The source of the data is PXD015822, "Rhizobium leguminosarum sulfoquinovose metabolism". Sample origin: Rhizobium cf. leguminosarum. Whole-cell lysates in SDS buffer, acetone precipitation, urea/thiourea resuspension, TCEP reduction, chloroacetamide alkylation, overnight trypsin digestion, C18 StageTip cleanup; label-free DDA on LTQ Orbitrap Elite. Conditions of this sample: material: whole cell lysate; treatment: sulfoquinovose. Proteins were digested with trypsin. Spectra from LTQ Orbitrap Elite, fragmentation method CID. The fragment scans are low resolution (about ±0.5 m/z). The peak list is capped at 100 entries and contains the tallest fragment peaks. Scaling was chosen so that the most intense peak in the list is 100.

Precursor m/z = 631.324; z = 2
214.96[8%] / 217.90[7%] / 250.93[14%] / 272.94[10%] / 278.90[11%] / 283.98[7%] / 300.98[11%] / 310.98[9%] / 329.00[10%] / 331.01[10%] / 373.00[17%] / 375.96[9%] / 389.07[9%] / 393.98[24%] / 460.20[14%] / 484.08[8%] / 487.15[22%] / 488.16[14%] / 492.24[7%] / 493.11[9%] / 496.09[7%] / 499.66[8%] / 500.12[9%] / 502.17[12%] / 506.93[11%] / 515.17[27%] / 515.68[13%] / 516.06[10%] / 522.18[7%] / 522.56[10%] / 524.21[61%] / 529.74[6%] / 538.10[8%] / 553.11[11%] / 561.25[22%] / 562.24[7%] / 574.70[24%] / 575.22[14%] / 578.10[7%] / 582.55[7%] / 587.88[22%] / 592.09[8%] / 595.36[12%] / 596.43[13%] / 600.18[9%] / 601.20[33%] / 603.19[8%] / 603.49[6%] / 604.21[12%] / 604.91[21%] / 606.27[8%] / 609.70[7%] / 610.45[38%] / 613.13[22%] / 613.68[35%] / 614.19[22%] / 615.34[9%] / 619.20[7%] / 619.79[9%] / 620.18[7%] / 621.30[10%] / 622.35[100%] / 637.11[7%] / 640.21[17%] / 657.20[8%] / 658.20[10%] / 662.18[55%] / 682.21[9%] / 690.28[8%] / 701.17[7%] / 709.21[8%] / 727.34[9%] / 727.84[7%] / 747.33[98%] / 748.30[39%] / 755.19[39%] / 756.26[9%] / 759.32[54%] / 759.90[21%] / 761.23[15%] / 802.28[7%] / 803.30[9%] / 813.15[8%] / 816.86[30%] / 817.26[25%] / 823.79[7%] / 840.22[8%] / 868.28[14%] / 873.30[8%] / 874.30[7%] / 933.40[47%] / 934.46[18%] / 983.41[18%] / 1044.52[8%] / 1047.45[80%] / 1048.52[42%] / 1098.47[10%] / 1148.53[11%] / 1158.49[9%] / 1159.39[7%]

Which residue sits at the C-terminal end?
Lysine (K)

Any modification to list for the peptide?
Modifications to report: none.

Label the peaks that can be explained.
460.20 (y4), 561.25 (y5 +T), 747.33 (y7 +DA), 933.40 (y8 +W), 1047.45 (y9 +N), 524.21 (y9++), 1148.53 (y10 +T), 574.70 (y10++), 214.96 (b2 +LT), 329.00 (b3 +N), 515.17 (b4 +W), 701.17 (b6 +DA), 802.28 (b7 +T), 1044.52 (b9 +EL), 1098.47 (b10-NH3), 487.15 (a4), 622.35 (precursor-H2O++), 562.24 (y5 isotope), 748.30 (y7 isotope), 934.46 (y8 isotope), 1048.52 (y9 isotope)

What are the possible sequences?
LTNWDATELAK - very strong, 99%

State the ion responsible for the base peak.
That peak, m/z 622.35, is precursor-H2O++: the whole peptide after loss of water.

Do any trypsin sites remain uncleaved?
There are none.